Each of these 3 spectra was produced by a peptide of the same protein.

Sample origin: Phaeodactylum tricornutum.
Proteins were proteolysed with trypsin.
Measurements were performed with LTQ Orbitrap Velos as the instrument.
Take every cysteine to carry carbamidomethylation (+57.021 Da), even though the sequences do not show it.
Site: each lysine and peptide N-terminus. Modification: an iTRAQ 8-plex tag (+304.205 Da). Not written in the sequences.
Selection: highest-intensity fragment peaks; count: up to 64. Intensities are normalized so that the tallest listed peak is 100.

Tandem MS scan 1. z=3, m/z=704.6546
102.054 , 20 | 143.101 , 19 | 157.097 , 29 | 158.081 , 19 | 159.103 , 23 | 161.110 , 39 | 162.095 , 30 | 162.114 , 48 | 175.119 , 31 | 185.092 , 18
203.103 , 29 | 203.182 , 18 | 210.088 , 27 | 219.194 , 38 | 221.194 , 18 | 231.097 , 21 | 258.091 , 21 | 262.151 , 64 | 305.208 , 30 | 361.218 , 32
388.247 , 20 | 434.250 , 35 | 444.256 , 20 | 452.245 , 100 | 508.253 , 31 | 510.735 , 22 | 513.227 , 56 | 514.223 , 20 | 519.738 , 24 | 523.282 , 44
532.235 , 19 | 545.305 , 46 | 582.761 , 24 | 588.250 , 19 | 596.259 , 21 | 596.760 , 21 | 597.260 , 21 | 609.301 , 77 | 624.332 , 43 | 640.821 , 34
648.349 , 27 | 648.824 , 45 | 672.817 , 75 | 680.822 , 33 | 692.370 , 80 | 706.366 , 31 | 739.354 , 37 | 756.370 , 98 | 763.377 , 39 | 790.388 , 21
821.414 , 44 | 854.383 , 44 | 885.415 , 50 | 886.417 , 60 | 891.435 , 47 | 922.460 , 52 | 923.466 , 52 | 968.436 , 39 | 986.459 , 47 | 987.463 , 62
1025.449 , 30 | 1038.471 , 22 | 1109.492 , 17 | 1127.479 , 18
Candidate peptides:
  M[Oxidation]ATDDNGTTEFTM[Oxidation]VSR (confidence 99%)
Ion assignments:
102.05  imm. E
175.12  y1+
262.15  y2+
361.22  y3+
444.26  y4-CH4SO+
452.25  b1+
508.25  y4+
523.28  b2+
545.31  y5-CH4SO+
609.30  y5+
624.33  b3+
692.37  y6-CH4SO+
739.35  b4+
756.37  y6+
790.39  b5-CH4SO+
821.41  y7-CH4SO+
854.38  b5+
885.42  y7+
922.46  y8-CH4SO+
923.47  y8-CH4SO+ 13C
968.44  b6+
986.46  y8+
1025.45  b7+

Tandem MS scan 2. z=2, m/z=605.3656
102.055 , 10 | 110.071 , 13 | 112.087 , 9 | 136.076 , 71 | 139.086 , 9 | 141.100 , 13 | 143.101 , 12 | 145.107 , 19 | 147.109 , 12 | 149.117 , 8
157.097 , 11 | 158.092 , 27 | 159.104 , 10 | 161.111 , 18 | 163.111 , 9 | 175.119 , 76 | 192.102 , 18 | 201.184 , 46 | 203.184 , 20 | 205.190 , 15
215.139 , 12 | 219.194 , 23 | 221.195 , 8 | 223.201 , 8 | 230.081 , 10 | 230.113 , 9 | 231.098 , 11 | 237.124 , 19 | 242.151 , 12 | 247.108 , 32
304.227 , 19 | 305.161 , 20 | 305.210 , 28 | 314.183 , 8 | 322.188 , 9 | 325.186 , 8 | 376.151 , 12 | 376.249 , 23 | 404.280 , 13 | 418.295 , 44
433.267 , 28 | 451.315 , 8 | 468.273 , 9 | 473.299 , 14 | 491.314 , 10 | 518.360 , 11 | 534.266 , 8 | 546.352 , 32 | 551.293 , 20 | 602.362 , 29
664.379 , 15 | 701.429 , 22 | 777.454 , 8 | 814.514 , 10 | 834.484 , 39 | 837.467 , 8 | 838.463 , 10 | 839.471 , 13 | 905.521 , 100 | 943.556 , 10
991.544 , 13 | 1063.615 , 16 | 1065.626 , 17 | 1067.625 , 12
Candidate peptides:
  AGIITQFR (confidence 99%)
Ion assignments:
112.09  imm. R-NH3
158.09  y1-NH3+
175.12  y1+
305.16  y2-NH3+
305.21  intact tag
322.19  y2+
376.25  b1+
433.27  b2+
518.36  a3+
534.27  y4-NH3+
546.35  b3+
551.29  y4+
664.38  y5+
777.45  y6+
834.48  y7+

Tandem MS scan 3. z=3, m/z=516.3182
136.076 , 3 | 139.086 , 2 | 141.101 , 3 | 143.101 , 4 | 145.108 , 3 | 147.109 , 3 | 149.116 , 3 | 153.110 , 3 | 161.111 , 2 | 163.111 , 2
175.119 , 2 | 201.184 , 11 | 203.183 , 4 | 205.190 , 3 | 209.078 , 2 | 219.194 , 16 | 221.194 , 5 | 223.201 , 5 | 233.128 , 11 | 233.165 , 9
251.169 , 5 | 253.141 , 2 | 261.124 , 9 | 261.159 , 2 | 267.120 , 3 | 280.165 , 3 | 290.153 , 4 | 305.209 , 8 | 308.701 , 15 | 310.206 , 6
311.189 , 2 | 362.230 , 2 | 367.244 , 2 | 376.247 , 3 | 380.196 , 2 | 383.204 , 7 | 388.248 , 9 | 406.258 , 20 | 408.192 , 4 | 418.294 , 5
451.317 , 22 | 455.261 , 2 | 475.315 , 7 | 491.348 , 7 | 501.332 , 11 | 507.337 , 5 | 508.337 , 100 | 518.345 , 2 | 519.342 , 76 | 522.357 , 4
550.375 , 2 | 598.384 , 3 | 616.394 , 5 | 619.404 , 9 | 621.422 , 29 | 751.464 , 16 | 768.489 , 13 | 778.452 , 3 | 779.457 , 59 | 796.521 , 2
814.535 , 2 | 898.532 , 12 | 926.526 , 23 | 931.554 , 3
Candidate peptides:
  TLPYFIGK (confidence 99%)
Ion assignments:
136.08  imm. Y
233.13  int PY-CO
233.17  int FI-CO
261.12  int PY
261.16  int FI
305.21  intact tag
311.19  y5+++
406.26  b1+
408.19  int PYF
451.32  y1+
491.35  a2+
501.33  b2-H2O+
508.34  y2+
519.34  b2+
598.38  b3-H2O+
616.39  b3+
621.42  y3+
751.46  y4-NH3+
768.49  y4+
779.46  b4+
898.53  a5+
926.53  b5+
931.55  y5+

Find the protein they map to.
ABC transporter domain-containing protein (PHATRDRAFT_49726, B7GBP5).

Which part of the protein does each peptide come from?
MATDDNGTTEFTMVSR (434-449), AGIITQFR (454-461), TLPYFIGK (549-556).

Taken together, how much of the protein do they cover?
Sequence coverage is 4% (32 of 741 residues).